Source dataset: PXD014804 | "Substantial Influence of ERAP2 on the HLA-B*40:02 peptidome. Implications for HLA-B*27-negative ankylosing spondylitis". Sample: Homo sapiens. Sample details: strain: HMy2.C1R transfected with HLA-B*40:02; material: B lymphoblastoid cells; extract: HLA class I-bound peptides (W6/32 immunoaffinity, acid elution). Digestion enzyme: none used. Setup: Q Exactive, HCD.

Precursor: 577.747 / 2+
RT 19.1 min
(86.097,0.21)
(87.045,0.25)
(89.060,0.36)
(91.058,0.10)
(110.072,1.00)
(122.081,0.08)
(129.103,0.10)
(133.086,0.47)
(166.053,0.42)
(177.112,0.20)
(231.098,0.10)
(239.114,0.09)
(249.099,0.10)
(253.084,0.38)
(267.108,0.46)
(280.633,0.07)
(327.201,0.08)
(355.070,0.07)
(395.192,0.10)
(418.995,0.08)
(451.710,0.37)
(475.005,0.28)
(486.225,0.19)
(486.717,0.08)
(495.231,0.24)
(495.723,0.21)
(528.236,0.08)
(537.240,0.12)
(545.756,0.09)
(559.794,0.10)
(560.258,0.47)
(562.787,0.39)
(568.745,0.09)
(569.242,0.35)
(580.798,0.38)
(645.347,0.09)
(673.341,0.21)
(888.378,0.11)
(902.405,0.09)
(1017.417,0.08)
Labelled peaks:
| m/z | ion |
|---|---|
| 166.053 | y1 +M[Oxidation] |
| 253.084 | y2 +S |
| 888.378 | y8 |
| 1017.417 | y9 +E |
| 267.108 | b2 +HE |
| 560.258 | b5 +VGH |
| 280.633 | b5++ |
| 673.341 | b6 +I |
| 902.405 | b8 +DN |
| 451.710 | b8++ |
| 495.231 | b9++ +S |
| 249.099 | b2-H2O |
| 486.225 | b9-H2O++ |
| 486.717 | b9-NH3++ |
| 239.114 | a2 |
| 645.347 | a6 |
| 568.745 | p-H2O++ |
| 569.242 | p-NH3++ |
| 86.097 | Imm-L/I |
| 110.072 | Imm-H |
Peptide call: HEVGHIDNSM[Oxidation], 0.99
Modified residues: oxidation on M10; Chemical formula: C46H71N15O18S; Calculated monoisotopic mass: 1153.4822 Da; Backbone bonds with an ion: 6 of 9; Source protein: Endoplasmic reticulum-Golgi intermediate compartment protein 1 (ERGIC1, Q969X5); Protein positions: 96-105; Organism: Homo sapiens; Residues the ladder does not order: V3-H5, D7-N8